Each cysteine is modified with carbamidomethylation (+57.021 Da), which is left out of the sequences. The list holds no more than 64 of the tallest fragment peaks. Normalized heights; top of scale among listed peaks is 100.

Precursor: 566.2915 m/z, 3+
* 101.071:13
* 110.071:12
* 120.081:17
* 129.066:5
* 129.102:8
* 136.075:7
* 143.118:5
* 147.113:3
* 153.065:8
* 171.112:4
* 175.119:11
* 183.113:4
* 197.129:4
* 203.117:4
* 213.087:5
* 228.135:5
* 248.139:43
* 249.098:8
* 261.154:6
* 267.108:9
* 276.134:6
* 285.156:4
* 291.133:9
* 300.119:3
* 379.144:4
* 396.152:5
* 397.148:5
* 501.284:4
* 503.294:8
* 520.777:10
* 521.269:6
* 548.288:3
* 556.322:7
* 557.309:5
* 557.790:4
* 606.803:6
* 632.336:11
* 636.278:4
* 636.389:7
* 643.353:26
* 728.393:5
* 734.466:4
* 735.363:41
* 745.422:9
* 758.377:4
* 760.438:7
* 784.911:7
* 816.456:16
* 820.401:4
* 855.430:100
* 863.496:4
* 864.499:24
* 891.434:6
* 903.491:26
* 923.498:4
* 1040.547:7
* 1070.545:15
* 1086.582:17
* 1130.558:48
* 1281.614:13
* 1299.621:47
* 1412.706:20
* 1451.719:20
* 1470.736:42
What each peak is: 175.119 [y1+ +R]; 503.294 [y4+ +SQI]; 632.336 [y5+ +E]; 745.422 [y6+ +L]; 816.456 [y7+ +A]; 903.491 [y8+ +S]; 1040.547 [y9+ +H]; 520.777 [y9++]; 606.803 [y11++ +GD]; 1299.621 [y12+ +S]; 1412.706 [y13+ +L]; 735.363 [y14++ +G]; 784.911 [y15++ +V]; 129.066 [b2+ +GA]; 228.135 [b3+ +V]; 285.156 [b4+ +G]; 1281.614 [b14+]; 728.393 [y6-NH3+]; 1451.719 [y14-H2O+]; 101.071 [a2+]; 397.148 [internal SGDH]; 110.071 [H immonium]
Suggested sequence: GAVGLSGDHSALESQIR [99%]
Mods: none
Precursor error: -0.8 ppm
Explained intensity: 37%
Bonds covered: 13 of 16
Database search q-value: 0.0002
Observed mass: 1695.853 Da

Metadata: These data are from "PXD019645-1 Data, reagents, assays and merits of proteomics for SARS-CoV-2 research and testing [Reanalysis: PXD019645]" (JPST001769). Enzymatic digestion was performed using trypsin. Spectrometer: Orbitrap Fusion Lumos.